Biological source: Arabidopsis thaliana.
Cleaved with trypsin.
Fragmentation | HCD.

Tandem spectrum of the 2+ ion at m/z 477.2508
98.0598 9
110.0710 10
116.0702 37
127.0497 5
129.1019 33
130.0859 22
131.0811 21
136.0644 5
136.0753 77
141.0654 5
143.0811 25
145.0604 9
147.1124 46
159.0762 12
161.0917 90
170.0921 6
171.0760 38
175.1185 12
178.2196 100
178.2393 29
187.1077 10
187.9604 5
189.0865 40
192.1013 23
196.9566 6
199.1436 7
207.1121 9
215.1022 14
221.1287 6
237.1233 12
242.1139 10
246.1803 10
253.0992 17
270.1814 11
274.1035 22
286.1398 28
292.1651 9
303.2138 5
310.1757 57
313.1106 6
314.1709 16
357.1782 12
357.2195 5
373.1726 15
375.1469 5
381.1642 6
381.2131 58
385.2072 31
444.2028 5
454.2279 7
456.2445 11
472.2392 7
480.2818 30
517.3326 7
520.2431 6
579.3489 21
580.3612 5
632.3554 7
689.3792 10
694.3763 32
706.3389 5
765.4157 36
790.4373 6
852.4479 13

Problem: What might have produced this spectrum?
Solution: TSADVVAYK - very high, 99%

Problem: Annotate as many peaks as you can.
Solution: [(147.1124, "y(1)"), (310.1757, "y(2)"), (381.2131, "y(3)"), (480.2818, "y(4)"), (579.3489, "y(5)"), (694.3763, "y(6)"), (765.4157, "y(7)"), (852.4479, "y(8)"), (189.0865, "b(2)"), (375.1469, "b(4)"), (129.1019, "y(1)-H2O"), (130.0859, "y(1)-NH3"), (292.1651, "y(2)-H2O"), (171.0760, "b(2)-H2O"), (242.1139, "b(3)-H2O"), (161.0917, "a(2)"), (131.0811, "internal SA-CO"), (141.0654, "internal SA-H2O"), (159.0762, "internal SA"), (187.1077, "internal DV-CO"), (199.1436, "internal VV"), (215.1022, "internal DV"), (270.1814, "internal VVA"), (274.1035, "internal SAD"), (286.1398, "internal ADV"), (314.1709, "internal DVV"), (373.1726, "internal SADV"), (385.2072, "internal ADVV"), (136.0753, "immonium Y")]

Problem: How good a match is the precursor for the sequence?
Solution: From the calculated m/z, 477.2506, an error of +0.5 ppm follows.

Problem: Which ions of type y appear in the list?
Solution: y1, y2, y3, y4, y5, y6, y7 and y8.